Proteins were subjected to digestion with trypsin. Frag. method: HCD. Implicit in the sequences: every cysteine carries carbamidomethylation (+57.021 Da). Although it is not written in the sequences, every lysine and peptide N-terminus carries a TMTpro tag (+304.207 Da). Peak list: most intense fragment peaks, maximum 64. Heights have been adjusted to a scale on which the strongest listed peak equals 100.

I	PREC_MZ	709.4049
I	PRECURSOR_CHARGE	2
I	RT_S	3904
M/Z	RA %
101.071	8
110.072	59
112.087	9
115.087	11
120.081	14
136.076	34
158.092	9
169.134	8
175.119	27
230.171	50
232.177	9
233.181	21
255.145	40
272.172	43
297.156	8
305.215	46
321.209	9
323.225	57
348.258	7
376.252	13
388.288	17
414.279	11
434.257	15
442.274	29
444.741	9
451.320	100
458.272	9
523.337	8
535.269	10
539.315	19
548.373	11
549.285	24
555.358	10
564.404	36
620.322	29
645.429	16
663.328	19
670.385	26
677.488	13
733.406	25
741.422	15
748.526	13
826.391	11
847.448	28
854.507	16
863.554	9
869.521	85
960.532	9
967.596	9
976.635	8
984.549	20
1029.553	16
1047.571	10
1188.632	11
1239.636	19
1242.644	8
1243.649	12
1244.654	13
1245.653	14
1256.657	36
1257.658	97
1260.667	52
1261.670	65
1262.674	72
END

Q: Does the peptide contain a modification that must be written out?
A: No, there is none to report.

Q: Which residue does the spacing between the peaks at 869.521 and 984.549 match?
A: The residue matching the gap of 115.028 is aspartate (D), residue mass 115.027.

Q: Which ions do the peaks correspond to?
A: 175.12 = y_1+, 272.17 = y_2+, 458.27 = y_4+, 869.52 = y_8+, 984.55 = y_9+, 434.26 = b_1+, 549.29 = b_2+, 620.32 = b_3+, 733.41 = b_4+, 847.45 = b_5+, 960.53 = b_6+, 1047.57 = b_7+, 158.09 = y_1-NH3+, 255.15 = y_2-NH3+, 1029.55 = b_7-H2O+, 112.09 = imm(R-NH3), 305.22 = cleaved tag

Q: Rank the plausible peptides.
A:
  EDALNLSVPR, secure

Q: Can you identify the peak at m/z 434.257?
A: Peak m/z 434.257 -> b_1+: the first residue (E), charge 1+.

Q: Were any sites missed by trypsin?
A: No, none.